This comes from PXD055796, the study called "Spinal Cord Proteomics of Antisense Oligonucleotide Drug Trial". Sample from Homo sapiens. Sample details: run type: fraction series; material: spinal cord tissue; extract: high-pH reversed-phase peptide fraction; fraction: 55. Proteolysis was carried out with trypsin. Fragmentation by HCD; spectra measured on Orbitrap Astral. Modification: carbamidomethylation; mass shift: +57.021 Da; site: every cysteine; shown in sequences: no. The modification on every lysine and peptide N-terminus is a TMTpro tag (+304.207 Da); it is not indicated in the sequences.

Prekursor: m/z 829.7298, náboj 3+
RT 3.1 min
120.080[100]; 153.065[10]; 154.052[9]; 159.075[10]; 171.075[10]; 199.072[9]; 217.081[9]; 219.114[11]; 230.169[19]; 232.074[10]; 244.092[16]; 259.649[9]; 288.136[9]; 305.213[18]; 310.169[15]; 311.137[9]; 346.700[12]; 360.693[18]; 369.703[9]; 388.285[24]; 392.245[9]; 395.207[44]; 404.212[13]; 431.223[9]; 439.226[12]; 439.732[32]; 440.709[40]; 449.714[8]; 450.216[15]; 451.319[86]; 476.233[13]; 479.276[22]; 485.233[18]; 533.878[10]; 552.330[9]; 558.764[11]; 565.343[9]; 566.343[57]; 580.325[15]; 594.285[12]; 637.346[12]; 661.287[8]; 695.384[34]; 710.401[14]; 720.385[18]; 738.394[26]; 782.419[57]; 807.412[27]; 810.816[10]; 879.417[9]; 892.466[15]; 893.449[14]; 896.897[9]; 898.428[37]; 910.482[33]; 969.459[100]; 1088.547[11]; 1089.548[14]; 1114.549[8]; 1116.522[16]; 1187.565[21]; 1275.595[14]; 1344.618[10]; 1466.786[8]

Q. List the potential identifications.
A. SSTGTCAFASSTDQSEDK
Est. probability: 0.99
Lower-ranked matches: none

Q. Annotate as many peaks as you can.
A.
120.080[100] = immonium F; 153.065[10] = unknown; 154.052[9] = unknown; 159.075[10] = internal TG; 171.075[10] = unknown; 199.072[9] = internal TD-H2O; 217.081[9] = internal TD; 219.114[11] = internal AF; 230.169[19] = unknown; 232.074[10] = internal CA; 244.092[16] = internal DQ; 259.649[9] = unknown; 288.136[9] = unknown; 305.213[18] = whole tag; 310.169[15] = unknown; 311.137[9] = unknown; 346.700[12] = unknown; 360.693[18] = unknown; 369.703[9] = unknown; 388.285[24] = unknown; 392.245[9] = b1; 395.207[44] = unknown; 404.212[13] = unknown; 431.223[9] = unknown; 439.226[12] = unknown; 439.732[32] = unknown; 440.709[40] = unknown; 449.714[8] = unknown; 450.216[15] = unknown; 451.319[86] = y1; 476.233[13] = unknown; 479.276[22] = b2; 485.233[18] = unknown; 533.878[10] = unknown; 552.330[9] = a3; 558.764[11] = unknown; 565.343[9] = unknown; 566.343[57] = y2; 580.325[15] = b3; 594.285[12] = unknown; 637.346[12] = b4; 661.287[8] = unknown; 695.384[34] = y3; 710.401[14] = a5; 720.385[18] = b5-H2O; 738.394[26] = b5; 782.419[57] = y4; 807.412[27] = unknown; 810.816[10] = unknown; 879.417[9] = unknown; 892.466[15] = y5-H2O; 893.449[14] = y5-NH3; 896.897[9] = unknown; 898.428[37] = b6; 910.482[33] = y5; 969.459[100] = b7; 1088.547[11] = unknown; 1089.548[14] = unknown; 1114.549[8] = unknown; 1116.522[16] = b8; 1187.565[21] = b9; 1275.595[14] = unknown; 1344.618[10] = unknown; 1466.786[8] = unknown

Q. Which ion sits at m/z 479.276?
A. The peak at m/z 479.276 belongs to b2, i.e. the first 2 residues (SS), charge 1+.

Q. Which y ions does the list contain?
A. y1, y2, y3, y4 and y5.